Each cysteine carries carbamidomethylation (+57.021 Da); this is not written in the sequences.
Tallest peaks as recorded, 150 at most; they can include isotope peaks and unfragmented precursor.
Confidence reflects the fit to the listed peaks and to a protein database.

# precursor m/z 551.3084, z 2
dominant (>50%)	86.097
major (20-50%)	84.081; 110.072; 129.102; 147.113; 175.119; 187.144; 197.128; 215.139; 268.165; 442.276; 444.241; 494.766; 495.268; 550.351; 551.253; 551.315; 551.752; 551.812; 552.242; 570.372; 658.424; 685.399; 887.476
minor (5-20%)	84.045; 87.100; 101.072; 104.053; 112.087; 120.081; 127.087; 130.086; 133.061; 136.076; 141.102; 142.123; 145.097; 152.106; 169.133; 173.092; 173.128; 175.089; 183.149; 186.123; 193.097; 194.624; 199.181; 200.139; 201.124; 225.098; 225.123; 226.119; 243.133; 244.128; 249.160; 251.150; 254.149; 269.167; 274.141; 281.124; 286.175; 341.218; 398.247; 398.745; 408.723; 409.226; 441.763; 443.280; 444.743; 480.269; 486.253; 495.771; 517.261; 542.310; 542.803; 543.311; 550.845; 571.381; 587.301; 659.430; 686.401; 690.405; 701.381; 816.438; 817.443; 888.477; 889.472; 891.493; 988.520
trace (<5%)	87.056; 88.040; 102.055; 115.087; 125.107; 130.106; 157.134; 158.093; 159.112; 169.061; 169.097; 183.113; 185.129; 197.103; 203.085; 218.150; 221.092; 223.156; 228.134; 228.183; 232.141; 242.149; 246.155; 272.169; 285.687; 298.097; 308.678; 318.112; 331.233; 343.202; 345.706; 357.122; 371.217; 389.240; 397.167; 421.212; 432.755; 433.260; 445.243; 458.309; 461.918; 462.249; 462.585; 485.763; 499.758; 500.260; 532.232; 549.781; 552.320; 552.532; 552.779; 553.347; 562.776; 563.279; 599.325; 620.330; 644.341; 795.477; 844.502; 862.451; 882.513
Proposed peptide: LTAMDKPLGR
How sure: 0.99
Mods: none; Molecular formula: C47H84N14O14S; Calculated mass: 1100.6012 Da; Precursor error: +0.9 ppm; Bond coverage: 8 of 9; Species: Homo sapiens; Measured neutral mass: 1100.602 Da; Order not fixed by the main ion series: P7-L8
Fragment annotation: 86.097 immonium L/I, 442.276 y4, 494.766 y9 2+, 197.128 b2-H2O, 444.241 y8 2+, 570.372 y5, 187.144 a2, 215.139 b2, 268.165 b3-H2O, 175.119 y1, 685.399 y6, 84.081 immonium K-NH3, 887.476 y8, 495.268 y9 2+ M+1, 444.743 y8 2+ M+1, 816.438 y7, 104.053 immonium M, 443.280 y4 M+1, 408.723 y7 2+, 888.477 y8 M+1, 686.401 y6 M+1, 173.092 int. TA, 244.128 int. DK, 409.226 y7 2+ M+1, 112.087 immonium R-NH3, 817.443 y7 M+1, 988.520 y9, 495.771 y9 2+ M+2, 286.175 b3, 269.167 b3-H2O M+1, 87.100 immonium L/I M+1, 175.089 int. AM-CO, 486.253 y9-NH3 2+, 145.097 int. TA-CO, 343.202 y6 2+, 232.141 y2, 445.243 y8 2+ M+2, 318.112 int. AMD, 203.085 int. AM, 158.093 y1-NH3, 88.040 immonium D, 285.687 y5 2+, 553.347 y5-NH3, 485.763 y9-H2O 2+

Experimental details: Sample organism: Homo sapiens. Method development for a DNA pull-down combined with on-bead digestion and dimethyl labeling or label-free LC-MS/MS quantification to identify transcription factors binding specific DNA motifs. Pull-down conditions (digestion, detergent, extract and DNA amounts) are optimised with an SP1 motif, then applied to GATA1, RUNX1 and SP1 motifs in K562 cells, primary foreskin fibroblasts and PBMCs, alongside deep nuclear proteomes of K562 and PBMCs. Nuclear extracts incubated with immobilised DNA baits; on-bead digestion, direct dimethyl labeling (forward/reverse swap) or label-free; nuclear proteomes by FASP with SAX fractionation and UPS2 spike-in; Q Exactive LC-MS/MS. Conditions of this sample: material: peripheral blood mononuclear cell nuclear extract; treatment: none (nuclear proteome); extract: nuclear extract, FASP digest; method: label-free, SAX fractionation; fraction: SAX pH 11. The technique used to fragment the peptides was HCD.